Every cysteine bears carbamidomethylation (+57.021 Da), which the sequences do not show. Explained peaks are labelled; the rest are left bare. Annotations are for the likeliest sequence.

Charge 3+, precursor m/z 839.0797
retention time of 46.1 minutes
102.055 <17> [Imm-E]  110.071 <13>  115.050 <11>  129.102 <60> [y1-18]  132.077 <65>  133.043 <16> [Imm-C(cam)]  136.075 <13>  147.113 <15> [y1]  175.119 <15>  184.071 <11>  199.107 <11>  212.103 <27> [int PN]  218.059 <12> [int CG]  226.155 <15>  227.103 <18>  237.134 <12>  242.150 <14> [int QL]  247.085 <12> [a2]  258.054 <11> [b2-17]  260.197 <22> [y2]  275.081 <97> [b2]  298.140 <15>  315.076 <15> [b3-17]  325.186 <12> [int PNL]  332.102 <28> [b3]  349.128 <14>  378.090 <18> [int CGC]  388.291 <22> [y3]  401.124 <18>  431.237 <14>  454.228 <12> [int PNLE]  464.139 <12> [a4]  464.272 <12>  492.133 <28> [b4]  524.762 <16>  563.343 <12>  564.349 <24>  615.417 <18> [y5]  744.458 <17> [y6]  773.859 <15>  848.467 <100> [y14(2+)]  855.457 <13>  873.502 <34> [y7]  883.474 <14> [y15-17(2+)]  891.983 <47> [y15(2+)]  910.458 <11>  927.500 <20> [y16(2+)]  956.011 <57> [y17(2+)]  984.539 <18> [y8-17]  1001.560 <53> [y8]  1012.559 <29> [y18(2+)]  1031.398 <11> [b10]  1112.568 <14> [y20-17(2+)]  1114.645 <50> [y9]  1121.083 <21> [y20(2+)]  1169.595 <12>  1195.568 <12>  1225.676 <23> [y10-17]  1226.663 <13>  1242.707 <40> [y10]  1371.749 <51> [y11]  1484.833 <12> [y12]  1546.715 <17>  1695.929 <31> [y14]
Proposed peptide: NCGCLGASPNLEQLQEENLKLK (confident, 99%)
Mods: only the fixed ones; Elemental formula: C104H175N31O37S2; Calculated monoisotopic mass: 2514.2207 Da; Matched intensity: 73%; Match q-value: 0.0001; Precursor neutral mass: 2514.217 Da; Residues whose order the peaks leave open: N1-C2, P9-N10, N18-L19
Further peaks fit a co-eluting peptide: ARVHVSEEGTEPEAMLQVLGPKPALPAGTEDTAKEDAANR (5+, m/z 837.82): 175.12: y1, 431.24: y4, 464.27: b4, 563.34: b5, 1195.57: b11

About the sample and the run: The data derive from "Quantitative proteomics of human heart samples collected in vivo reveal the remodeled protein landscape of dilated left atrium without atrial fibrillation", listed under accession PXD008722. The sample was taken from Homo sapiens. Conditions of this sample: material: right atrium biopsy; clinical group: mitral valve regurgitation; fraction: 2. Peptides were produced with trypsin as the protease. Tandem mass spectra were obtained on Q Exactive by means of HCD fragmentation.